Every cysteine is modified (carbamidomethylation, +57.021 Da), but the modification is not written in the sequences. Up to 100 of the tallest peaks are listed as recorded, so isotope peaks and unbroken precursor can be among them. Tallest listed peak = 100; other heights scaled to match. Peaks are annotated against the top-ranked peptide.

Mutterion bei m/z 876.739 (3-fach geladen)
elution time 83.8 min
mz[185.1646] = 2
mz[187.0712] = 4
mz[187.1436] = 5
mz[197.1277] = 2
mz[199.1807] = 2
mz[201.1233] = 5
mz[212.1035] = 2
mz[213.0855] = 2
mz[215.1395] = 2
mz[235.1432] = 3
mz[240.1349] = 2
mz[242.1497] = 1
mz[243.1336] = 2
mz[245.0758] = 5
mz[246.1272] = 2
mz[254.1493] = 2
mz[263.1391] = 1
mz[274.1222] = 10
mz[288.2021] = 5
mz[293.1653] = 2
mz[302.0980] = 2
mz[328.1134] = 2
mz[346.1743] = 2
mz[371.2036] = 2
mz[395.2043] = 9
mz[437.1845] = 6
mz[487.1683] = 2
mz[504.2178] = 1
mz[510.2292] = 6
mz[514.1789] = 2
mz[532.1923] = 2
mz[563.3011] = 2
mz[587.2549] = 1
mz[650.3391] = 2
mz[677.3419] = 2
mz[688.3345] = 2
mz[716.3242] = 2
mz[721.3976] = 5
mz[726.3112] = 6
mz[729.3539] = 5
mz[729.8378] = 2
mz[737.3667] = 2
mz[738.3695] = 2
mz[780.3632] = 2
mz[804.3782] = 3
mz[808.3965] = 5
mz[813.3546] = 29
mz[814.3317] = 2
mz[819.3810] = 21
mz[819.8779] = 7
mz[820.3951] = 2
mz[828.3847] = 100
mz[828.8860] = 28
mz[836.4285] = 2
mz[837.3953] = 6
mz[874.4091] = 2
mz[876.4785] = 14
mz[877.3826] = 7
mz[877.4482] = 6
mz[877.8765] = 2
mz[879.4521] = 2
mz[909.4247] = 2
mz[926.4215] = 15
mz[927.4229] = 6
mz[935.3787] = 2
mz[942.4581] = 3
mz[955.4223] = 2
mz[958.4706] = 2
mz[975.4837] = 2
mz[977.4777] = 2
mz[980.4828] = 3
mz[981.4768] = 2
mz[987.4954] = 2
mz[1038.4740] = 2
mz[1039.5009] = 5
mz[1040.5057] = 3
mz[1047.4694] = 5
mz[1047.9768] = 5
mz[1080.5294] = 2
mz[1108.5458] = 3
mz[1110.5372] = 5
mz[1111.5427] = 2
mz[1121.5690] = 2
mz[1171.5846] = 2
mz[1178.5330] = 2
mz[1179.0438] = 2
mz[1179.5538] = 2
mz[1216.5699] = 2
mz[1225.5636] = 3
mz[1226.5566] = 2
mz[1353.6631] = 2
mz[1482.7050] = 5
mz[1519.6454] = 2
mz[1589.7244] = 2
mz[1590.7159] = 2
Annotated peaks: 395.2043 y3+ +YGR; 510.2292 y4+ +D; 726.3112 y6+ +TD; 926.4215 y8+ +LS; 1039.5009 y9+ +I; 1110.5372 y10+ +A; 1225.5636 y11+ +D; 1353.6631 y12+ +K; 677.3419 y12++; 1482.7050 y13+ +E; 187.0712 b2+ +DA; 302.0980 b3+ +D; 532.1923 b5+ +ET; 1589.7244 b14+; 514.1789 b5-H2O+; 927.4229 y8+ isotope; 1040.5057 y9+ isotope; 1111.5427 y10+ isotope; 1226.5566 y11+ isotope; 1590.7159 b14+ isotope
Proposed sequence: DADETIAWIMEKDAILSTDDYGR - near certain, 99%
PTMs: none
Elemental formula: C113H174N28O42S
Theoretical neutral mass: 2627.2061 Da
Explained intensity: 18%
Bonds covered: 12 of 22
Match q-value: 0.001
Protein match: Uncharacterized protein (DPMN_194383, A0A9D3Y057)
Residues: 146-168

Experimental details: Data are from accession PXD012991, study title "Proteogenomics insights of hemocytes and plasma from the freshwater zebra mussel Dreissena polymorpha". Species of origin: Dreissena polymorpha. The proteins underwent trypsin digestion. Tandem mass spectra were obtained on Q Exactive.